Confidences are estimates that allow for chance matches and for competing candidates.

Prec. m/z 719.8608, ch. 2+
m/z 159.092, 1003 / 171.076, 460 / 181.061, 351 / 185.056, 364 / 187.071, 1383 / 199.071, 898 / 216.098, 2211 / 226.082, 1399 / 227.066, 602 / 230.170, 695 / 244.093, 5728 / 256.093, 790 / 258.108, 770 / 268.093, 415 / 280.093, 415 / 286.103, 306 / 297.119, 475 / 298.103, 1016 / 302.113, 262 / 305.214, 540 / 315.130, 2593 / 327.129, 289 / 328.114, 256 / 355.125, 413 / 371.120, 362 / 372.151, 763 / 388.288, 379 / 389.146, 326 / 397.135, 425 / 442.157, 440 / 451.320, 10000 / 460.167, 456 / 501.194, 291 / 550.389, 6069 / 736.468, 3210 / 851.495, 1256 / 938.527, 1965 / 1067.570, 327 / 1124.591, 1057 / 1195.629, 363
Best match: NEAGESDWVK(+304.21)
Conf.: 99%
Mods: a TMTpro tag on K10
Monoisotopic mass: 1437.7061 Da
Mass error: +0.7 ppm
Intensity explained: 86%
Protein match: Titin (TTN, A0A9F5I8Y1)
Residues: 17474-17483
Taxon: Python bivittatus
Neutral mass: 1437.707 Da
Order not fixed by the main ion series: N1-E2
Identified fragments:
159.092  immonium W
187.071  GE internal
216.098  a2
226.082  b2-H2O
227.066  b2-NH3
244.093  b2
258.108  EAG internal
297.119  b3-H2O
298.103  b3-NH3
302.113  DW internal
305.214  whole tag
315.130  b3
355.125  b4-NH3
372.151  b4
389.146  SDW internal
451.320  y1
501.194  b5
550.389  y2
736.468  y3
851.495  y4
938.527  y5
1067.570  y6
1124.591  y7
1195.629  y8

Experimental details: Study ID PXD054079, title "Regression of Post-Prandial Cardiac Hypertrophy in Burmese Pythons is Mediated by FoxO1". The biological material was derived from Python bivittatus. Conditions of this sample: material: heart ventricle tissue; mixed: pooled feeding timepoints (TMT multiplex). Proteins were proteolysed with trypsin. The experiment used Q Exactive HF-X as its mass spectrometer. Charge deconvolution was applied to those fragments whose charge was readable.